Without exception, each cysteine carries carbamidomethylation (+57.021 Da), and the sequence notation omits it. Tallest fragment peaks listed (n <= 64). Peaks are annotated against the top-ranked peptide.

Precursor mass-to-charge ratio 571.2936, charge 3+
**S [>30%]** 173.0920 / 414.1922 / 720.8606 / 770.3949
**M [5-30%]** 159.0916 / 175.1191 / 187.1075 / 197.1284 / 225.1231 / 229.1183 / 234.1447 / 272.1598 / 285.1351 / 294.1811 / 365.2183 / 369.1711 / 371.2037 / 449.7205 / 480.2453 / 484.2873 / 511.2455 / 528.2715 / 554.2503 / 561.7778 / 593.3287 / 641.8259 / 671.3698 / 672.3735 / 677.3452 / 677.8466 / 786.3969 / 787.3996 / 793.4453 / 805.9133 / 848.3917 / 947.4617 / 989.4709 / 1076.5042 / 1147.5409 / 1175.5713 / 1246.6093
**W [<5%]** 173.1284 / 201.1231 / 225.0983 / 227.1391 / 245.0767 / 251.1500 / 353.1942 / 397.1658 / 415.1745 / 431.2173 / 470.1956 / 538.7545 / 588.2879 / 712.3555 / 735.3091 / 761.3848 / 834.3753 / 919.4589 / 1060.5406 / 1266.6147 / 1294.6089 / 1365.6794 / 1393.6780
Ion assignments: 173.0920 -> b_2, 173.1284 -> internal SI-CO, 187.1075 -> internal VS, 201.1231 -> internal SI, 229.1183 -> internal ID, 272.1598 -> b_3, 294.1811 -> y_2, 365.2183 -> y_3, 480.2453 -> y_4, 593.3287 -> y_5, 641.8259 -> y_11^2, 677.3452 -> y_12^2, 677.8466 -> y_12^2 M+1, 720.8606 -> y_13^2, 761.3848 -> y_14-H2O^2, 770.3949 -> y_14^2, 793.4453 -> y_7, 805.9133 -> y_15^2
Possible identities:
* TAVSASRN[Deamidated]MSIIDAFK [0.65]

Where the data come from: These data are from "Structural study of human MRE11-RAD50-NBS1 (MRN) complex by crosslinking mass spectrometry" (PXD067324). organism=Homo sapiens. Sample conditions: material: purified recombinant MRN complex with ATM and DNA; strain: Expi293F (expression host); treatment: BS3 crosslinking with 80 bp dsDNA, ATP and ATM; extract: in-gel trypsin digest. The proteins underwent trypsin digestion. The measurements were made on Orbitrap Exploris 480. The software merged each recognised isotope cluster into one peak at charge 1.